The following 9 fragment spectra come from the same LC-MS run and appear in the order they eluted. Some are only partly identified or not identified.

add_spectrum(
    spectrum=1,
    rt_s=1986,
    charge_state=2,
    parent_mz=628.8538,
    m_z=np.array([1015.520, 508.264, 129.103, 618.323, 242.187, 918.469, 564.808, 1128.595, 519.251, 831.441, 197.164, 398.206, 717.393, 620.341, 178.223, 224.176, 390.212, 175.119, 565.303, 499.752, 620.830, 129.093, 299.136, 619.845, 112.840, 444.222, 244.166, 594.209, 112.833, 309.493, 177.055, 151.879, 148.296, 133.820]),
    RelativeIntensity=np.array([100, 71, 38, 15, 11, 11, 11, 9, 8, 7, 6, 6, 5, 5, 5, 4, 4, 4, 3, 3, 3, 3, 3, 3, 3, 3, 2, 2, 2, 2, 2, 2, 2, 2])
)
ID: KLPSNVVEGSAR 0.99
Ion assignments:
175.119 y(1)
224.176 b(2)-H2O
242.187 b(2)
299.136 int. PSN
390.212 y(4)
398.206 int. PSNV
499.752 y(10)-NH3^2+
508.264 y(10)^2+
519.251 y(5)
564.808 y(11)^2+
618.323 y(6)
619.845 parent-H2O^2+
620.341 parent-NH3^2+
717.393 y(7)
831.441 y(8)
918.469 y(9)
1015.520 y(10)
1128.595 y(11)

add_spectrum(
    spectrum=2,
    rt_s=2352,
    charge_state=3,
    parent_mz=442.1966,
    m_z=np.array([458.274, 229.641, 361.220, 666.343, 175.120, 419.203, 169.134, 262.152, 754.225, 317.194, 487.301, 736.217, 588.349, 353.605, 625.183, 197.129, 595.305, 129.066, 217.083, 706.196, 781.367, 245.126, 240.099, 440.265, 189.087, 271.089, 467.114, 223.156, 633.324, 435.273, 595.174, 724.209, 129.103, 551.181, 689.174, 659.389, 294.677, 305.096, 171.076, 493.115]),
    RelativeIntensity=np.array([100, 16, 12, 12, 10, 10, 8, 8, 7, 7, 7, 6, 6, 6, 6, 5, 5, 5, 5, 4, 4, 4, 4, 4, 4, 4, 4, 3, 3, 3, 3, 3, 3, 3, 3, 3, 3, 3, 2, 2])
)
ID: EQSVQEIPVSR with an iron(III) ion in place of three protons (+52.911 Da); the site is not settled 0.90
Ion assignments:
169.134 int. PV-CO
175.120 y(1)
197.129 int. PV
229.641 y(4)^2+
245.126 y(2)-NH3
262.152 y(2)
361.220 y(3)
440.265 y(4)-H2O
458.274 y(4)
625.183 b(5)
736.217 b(6)-H2O
754.225 b(6)

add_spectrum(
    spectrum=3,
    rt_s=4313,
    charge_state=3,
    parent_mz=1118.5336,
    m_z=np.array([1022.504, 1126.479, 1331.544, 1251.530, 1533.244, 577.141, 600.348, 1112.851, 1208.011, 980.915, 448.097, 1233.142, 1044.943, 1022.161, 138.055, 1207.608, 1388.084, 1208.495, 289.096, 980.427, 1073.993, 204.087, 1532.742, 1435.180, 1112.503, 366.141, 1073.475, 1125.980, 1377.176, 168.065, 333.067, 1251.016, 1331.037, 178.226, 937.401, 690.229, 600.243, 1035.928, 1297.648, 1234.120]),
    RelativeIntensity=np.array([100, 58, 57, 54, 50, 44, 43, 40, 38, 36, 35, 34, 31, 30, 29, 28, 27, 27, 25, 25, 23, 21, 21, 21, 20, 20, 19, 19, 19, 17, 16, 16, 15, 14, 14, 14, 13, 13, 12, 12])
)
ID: C[Carbamidomethyl]QPVDC[Carbamidomethyl]GAPEPIQHGRVEDPESTLFGSITR picked at isotope +1 0.60
Ion assignments:
289.096 b(2)
600.243 b(5)
1022.161 y(28)^3+
1022.504 y(28)^3+ isotope
1073.475 b(19)^2+
1112.503 parent-NH3^3+
1233.142 y(22)^2+
1377.176 y(25)^2+
1532.742 y(28)^2+
1533.244 y(28)^2+ isotope

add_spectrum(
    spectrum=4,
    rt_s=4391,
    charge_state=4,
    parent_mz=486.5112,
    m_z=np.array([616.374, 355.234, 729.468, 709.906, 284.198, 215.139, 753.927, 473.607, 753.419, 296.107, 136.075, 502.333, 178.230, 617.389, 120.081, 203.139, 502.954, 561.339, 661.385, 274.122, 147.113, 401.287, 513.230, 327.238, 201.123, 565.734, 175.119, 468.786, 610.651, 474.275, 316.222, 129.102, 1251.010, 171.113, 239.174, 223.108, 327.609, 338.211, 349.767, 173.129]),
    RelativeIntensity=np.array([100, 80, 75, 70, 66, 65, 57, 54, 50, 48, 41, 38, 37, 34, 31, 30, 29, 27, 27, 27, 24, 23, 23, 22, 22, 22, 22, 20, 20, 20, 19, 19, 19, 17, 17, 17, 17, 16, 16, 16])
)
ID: IC[Carbamidomethyl]YSPDFEKLKPGFLK picked at isotope +1 0.90
Ion assignments:
120.081 imm(F)
129.102 y(1)-H2O
136.075 imm(Y)
147.113 y(1)
274.122 b(2)
473.607 y(12)^3+
561.339 y(5)
661.385 y(11)^2+
709.906 y(12)^2+
753.419 y(13)^2+
753.927 y(13)^2+ isotope

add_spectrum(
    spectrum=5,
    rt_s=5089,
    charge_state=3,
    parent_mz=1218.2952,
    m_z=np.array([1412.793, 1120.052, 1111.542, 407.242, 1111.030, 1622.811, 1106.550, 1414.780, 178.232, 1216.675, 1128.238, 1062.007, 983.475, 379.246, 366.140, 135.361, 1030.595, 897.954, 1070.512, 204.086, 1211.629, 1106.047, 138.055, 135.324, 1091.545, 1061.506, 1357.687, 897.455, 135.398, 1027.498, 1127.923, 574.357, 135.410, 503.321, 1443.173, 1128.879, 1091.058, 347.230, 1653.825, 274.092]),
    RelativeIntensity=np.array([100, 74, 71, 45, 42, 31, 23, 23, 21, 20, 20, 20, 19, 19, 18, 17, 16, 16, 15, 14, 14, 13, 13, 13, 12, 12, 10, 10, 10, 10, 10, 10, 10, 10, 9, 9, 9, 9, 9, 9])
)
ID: LGVHPLSC[Carbamidomethyl]HGWILGEHGDSSVPVWSGVNVAGVSLK picked at isotope +2 0.90
Ion assignments:
347.230 y(3)
379.246 a(4)
407.242 b(4)
503.321 y(5)
574.357 y(6)
897.455 b(16)^2+
897.954 b(16)^2+ isotope
983.475 b(18)^2+
1030.595 y(11)
1061.506 b(20)-H2O^2+
1062.007 b(20)-H2O^2+ isotope
1070.512 b(20)^2+
1091.058 y(22)^2+
1111.030 b(21)-H2O^2+
1120.052 b(21)^2+
1211.629 parent-H2O^3+
1216.675 y(12)
1357.687 b(12)
1412.793 y(14)
1622.811 y(31)^2+

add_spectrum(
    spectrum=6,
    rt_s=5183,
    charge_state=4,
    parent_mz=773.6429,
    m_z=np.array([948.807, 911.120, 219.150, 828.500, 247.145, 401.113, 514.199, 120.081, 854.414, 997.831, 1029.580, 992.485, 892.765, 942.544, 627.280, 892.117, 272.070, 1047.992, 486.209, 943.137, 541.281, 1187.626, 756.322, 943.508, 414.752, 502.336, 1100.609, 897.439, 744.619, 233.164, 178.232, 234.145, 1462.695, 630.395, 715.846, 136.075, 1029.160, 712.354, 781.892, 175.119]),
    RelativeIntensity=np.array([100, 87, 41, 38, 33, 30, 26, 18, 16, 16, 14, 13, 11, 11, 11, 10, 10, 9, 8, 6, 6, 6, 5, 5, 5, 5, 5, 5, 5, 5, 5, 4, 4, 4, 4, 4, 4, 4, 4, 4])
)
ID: VFIGINDLEREGAFVYADRSPMQTFSK picked at isotope +1 0.85
Ion assignments:
120.081 imm(F)
136.075 imm(Y)
219.150 a(2)
234.145 y(2)
247.145 b(2)
541.281 y(9)^2+
715.846 y(12)^2+
854.414 y(22)^3+
892.117 y(23)^3+
911.120 y(24)^3+
948.807 y(25)^3+
997.831 y(26)^3+

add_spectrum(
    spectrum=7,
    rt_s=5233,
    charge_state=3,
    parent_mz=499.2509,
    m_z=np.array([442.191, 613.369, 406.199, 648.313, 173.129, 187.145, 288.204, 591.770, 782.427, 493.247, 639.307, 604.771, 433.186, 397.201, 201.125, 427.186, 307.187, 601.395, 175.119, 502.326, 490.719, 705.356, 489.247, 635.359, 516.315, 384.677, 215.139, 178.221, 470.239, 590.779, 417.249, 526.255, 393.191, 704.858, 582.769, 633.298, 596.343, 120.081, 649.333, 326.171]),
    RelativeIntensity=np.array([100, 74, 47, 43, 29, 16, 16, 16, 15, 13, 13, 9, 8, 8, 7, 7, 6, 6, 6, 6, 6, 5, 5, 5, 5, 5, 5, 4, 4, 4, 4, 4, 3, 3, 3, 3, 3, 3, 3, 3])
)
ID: SLLSELSDPVELR with a calcium ion in place of two protons (+37.947 Da); the site is not settled 0.90
Ion assignments:
173.129 a(2)
175.119 y(1)
201.125 b(2)
288.204 y(2)
307.187 y(5)^2+
326.171 int. PVE
417.249 y(3)
427.186 y(7)^2+
470.239 y(12)^3+
493.247 parent-H2O^3+
516.315 y(4)
582.769 y(10)-H2O^2+
591.770 y(10)^2+
596.343 y(5)-NH3
613.369 y(5)
639.307 y(11)-H2O^2+
648.313 y(11)^2+
704.858 y(12)^2+
705.356 y(12)^2+ isotope

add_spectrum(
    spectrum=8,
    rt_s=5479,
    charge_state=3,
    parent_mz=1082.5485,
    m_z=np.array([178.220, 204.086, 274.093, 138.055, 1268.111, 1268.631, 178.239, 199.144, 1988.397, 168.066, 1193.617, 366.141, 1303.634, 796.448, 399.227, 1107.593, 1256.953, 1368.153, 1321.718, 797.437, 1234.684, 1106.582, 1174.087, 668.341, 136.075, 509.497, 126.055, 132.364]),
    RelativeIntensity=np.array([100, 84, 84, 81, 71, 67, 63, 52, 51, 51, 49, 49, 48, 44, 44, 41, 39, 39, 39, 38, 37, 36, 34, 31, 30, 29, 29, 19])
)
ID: VVAELQAGMC[Carbamidomethyl]FIN[Deamidated]NYNVSPVELPFGGYKK 0.30; VVAELQAGMC[Carbamidomethyl]FINN[Deamidated]YNVSPVELPFGGYKK 0.30; VVAELQAGMC[Carbamidomethyl]FINNYN[Deamidated]VSPVELPFGGYKK 0.25
Ion assignments for the first candidate:
136.075 imm(Y)
199.144 b(2)
399.227 b(4)
796.448 y(7)
1174.087 y(20)^2+
1234.684 y(11)
1268.111 y(22)^2+
1303.634 y(23)^2+
1321.718 y(12)

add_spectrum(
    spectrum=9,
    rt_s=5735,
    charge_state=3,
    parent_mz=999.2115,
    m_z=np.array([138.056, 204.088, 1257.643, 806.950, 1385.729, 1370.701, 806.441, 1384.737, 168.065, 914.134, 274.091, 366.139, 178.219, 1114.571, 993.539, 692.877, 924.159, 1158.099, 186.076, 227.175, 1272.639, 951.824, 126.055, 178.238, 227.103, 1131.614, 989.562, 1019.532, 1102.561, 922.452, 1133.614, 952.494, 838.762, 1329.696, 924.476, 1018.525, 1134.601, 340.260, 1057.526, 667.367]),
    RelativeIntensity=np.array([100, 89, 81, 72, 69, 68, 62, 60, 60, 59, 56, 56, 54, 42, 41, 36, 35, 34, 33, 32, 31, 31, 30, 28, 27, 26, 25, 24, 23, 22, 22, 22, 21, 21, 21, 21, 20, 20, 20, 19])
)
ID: LLLLDLSHNGLSALEPGVLDTANVETLR with a sodium ion in place of a proton (+21.982 Da) (unlocalised) 0.40
Ion assignments:
227.175 b(2)
340.260 b(3)
692.877 y(13)^2+
806.441 b(15)^2+
806.950 b(15)^2+ isotope
989.562 b(19)^2+
993.539 parent-NH3^3+
1018.525 y(9)
1019.532 y(9) isotope
1114.571 y(21)^2+
1131.614 y(10)
1158.099 y(22)^2+
1384.737 y(13)
1385.729 y(13) isotope

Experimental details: Digested with trypsin. Measured on Orbitrap Fusion Lumos (HCD).